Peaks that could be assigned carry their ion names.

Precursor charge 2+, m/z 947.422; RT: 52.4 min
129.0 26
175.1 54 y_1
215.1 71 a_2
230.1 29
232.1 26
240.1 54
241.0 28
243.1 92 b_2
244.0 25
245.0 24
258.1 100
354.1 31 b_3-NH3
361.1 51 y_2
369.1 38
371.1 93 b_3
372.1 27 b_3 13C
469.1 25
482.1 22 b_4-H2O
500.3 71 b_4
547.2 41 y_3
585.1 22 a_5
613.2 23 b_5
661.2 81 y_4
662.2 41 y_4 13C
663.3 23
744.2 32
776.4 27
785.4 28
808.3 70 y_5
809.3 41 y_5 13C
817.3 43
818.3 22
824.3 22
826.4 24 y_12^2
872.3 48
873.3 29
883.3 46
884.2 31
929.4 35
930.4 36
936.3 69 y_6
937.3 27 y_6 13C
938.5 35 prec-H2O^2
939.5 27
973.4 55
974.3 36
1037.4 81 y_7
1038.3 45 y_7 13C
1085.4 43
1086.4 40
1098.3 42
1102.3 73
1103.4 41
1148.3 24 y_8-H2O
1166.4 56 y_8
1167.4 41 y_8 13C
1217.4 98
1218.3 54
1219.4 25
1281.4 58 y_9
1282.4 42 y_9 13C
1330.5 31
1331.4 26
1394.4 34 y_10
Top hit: LEQELDETQM[Oxidation]NWE[Carbamidomethyl]R
Estimated confidence: likely, 75%

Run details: Source organism: Exaiptasia diaphana. The sample: material: host tissue fraction (symbionts removed). The digest was prepared with trypsin. Fragmentation by HCD; spectra measured on Orbitrap Fusion Lumos. Fragment masses are of low resolution, good to about 0.5 m/z.